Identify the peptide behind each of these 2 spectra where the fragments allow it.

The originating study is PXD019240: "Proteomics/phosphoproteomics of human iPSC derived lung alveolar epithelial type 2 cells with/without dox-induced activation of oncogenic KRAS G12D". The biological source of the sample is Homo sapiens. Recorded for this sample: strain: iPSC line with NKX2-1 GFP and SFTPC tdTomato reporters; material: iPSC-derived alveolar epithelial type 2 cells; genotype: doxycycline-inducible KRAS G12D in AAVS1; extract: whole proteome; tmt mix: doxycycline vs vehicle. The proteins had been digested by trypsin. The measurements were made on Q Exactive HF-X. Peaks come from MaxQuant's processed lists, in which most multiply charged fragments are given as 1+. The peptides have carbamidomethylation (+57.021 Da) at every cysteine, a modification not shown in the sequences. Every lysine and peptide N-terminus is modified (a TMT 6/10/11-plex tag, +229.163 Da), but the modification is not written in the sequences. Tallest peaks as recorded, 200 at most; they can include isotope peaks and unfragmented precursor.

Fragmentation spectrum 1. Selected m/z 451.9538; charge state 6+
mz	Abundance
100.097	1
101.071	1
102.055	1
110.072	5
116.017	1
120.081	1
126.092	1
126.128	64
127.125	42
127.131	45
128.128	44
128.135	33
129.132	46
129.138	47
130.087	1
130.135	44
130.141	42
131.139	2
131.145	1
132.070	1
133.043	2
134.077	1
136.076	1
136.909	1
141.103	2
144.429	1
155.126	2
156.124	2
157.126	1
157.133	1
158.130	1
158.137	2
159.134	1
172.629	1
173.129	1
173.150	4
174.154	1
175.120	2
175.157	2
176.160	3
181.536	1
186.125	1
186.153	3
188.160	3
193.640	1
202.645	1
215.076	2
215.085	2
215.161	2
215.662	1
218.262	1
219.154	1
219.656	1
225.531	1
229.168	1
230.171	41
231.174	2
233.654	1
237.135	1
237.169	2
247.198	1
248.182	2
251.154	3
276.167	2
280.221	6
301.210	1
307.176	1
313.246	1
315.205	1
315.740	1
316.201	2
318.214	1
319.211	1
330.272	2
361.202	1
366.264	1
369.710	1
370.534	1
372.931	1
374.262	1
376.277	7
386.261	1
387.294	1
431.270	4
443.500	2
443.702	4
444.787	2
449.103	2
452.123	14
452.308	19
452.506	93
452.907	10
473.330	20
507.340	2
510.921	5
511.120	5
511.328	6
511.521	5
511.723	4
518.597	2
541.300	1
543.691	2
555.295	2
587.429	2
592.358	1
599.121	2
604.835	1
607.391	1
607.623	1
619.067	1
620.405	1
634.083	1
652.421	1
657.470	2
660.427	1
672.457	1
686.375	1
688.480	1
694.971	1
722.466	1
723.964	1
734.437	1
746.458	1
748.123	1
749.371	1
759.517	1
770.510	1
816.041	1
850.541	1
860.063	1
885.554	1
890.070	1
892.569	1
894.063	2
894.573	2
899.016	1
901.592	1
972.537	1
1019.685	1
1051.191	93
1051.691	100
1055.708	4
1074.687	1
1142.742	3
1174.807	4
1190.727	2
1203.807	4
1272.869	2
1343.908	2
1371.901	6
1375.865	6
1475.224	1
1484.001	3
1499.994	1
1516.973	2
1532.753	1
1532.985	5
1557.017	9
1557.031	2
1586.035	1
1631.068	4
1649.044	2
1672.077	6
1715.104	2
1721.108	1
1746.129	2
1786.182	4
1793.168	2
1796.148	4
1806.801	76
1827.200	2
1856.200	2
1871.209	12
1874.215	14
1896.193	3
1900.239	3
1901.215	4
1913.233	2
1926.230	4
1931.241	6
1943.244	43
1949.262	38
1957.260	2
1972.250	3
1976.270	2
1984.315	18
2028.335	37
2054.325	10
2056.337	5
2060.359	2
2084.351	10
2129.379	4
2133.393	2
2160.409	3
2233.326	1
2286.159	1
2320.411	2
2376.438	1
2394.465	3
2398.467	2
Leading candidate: no confident match

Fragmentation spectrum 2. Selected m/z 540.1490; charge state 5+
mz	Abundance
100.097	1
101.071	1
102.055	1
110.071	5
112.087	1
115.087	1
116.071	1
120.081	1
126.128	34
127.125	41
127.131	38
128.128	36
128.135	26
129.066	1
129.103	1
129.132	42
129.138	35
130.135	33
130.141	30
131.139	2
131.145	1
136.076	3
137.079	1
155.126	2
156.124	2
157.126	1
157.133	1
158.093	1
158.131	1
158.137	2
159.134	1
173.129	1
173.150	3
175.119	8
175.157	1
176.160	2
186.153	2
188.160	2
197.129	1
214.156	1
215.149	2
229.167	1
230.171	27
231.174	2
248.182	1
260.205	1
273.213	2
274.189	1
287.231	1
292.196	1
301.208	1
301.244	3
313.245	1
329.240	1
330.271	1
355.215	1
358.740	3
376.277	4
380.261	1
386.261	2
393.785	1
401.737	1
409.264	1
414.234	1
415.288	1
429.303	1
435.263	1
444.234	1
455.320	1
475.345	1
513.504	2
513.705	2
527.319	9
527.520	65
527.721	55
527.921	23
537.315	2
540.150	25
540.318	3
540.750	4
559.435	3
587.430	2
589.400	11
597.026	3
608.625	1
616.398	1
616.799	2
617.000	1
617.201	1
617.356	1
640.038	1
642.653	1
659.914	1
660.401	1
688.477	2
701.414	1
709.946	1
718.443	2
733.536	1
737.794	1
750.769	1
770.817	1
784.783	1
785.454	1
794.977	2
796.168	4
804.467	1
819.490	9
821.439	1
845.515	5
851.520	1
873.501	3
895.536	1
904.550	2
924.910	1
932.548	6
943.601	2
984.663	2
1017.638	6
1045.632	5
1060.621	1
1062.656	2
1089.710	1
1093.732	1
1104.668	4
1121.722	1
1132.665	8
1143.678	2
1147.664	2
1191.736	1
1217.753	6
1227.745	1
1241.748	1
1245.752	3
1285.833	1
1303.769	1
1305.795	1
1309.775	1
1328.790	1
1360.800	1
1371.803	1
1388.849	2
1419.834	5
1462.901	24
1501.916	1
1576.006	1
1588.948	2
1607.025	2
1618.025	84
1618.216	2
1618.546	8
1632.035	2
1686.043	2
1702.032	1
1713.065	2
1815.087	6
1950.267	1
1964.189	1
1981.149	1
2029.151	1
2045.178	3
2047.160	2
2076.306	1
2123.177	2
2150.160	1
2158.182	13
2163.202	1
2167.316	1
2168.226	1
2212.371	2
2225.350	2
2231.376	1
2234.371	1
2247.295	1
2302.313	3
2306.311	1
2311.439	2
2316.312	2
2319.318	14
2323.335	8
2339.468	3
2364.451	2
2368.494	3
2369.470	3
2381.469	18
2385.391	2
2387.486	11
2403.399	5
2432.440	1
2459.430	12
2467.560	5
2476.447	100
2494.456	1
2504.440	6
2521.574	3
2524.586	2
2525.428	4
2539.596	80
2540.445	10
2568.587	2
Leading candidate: no reliable match